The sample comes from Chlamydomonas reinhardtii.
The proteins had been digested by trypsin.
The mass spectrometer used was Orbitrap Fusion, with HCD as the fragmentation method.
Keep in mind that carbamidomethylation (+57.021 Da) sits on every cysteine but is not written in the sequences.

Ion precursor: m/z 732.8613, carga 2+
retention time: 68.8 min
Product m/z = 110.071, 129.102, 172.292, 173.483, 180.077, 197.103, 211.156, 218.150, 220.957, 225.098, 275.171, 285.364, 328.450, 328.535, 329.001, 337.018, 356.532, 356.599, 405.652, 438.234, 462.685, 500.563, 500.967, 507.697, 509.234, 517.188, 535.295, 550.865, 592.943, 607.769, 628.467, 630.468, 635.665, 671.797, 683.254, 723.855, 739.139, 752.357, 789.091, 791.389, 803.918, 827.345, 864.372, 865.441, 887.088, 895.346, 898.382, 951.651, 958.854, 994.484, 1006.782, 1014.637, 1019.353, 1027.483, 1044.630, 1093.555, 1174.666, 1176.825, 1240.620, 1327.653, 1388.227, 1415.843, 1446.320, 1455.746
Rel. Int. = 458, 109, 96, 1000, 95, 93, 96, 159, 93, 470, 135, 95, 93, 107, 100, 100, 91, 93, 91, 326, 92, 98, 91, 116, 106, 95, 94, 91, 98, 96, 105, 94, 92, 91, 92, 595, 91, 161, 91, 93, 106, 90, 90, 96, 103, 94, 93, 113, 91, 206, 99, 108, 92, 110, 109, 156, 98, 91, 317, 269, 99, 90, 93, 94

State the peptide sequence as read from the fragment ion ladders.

The precursor is at m/z 732.8613, its charge is 2+, and its neutral mass is 1463.708 Da.

Series: y; read from: C-terminus; start: water plus a proton (19.018):
y2 218.150: +199.132 = maybe A + K; order not shown
y3 275.171: +57.021 = G
y4 438.234: +163.063 = Y
y ion 752.357: +314.123 = maybe Q + W; order not shown
y ion 865.441: +113.084 = L/I
y ion 994.484: +129.043 = E
y ion 1093.555: +99.071 = V
y ion 1240.620: +147.065 = F
y ion 1327.653: +87.033 = S
The whole peptide (MH+) lies 137.06 above the last y ion, matching H

b series | from N-terminus | start H+ (1.007):
b2 225.098: +224.091 = maybe H + S; order not shown
b ion 1027.483: +802.385 = an unassigned stretch

Sequence with mass gaps: HSFVEL(314.123 Da)YG(199.132 Da). L is written for L/I.

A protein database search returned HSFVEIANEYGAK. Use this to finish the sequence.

314.123 = ANE (calculated 314.123)
199.132 = AK (calculated 199.132)
Whole peptide: calculated 1463.704 Da, measured 1463.708.

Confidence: confident
Fragment ions:
imm. H: 110.071
y1-H2O: 129.102
a2: 197.103
y2: 218.150
b2: 225.098
y3: 275.171
y4: 438.234
p-H2O++: 723.855
y7: 752.357
y8: 865.441
y9: 994.484
b9: 1027.483
y10: 1093.555
y11: 1240.620
y12: 1327.653